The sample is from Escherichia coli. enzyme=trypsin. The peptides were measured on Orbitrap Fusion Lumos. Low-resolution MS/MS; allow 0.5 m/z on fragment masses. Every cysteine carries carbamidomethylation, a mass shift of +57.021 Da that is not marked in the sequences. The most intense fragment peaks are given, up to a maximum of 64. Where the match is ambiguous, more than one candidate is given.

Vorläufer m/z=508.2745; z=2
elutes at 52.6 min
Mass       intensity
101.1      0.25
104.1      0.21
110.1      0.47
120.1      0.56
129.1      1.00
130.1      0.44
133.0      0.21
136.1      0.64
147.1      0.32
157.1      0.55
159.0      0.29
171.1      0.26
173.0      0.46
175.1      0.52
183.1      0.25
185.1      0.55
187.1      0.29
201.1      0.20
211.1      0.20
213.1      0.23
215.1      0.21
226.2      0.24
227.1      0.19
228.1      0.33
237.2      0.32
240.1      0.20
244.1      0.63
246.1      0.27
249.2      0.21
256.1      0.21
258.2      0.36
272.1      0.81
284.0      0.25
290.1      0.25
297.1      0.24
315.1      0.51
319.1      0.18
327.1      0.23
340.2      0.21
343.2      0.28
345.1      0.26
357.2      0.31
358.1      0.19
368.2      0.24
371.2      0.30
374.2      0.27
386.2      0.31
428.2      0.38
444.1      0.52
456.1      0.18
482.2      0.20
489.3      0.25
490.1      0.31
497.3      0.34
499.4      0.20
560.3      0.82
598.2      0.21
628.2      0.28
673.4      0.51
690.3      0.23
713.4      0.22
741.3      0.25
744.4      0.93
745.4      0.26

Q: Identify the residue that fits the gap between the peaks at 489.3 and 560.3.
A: Gap of 71.0 observed, consistent with residue mass 71.0 for alanine (A).

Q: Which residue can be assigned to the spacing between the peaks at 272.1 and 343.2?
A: The two peaks differ by 71.1; this matches alanine (A), residue mass 71.0.

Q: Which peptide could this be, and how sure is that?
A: DGVALADQVK
Reliability: 0.99
Other candidates: none found

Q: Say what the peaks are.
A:
147.1,y1
173.0,b2
244.1,a3
246.1,y2
272.1,b3
343.2,b4
374.2,y3
456.1,b5
489.3,y4
499.4,prec-H2O++
560.3,y5
673.4,y6
744.4,y7
745.4,y7 M+1

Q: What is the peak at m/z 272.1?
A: At m/z 272.1: b3, corresponding to the first 3 residues (DGV), charge 1+.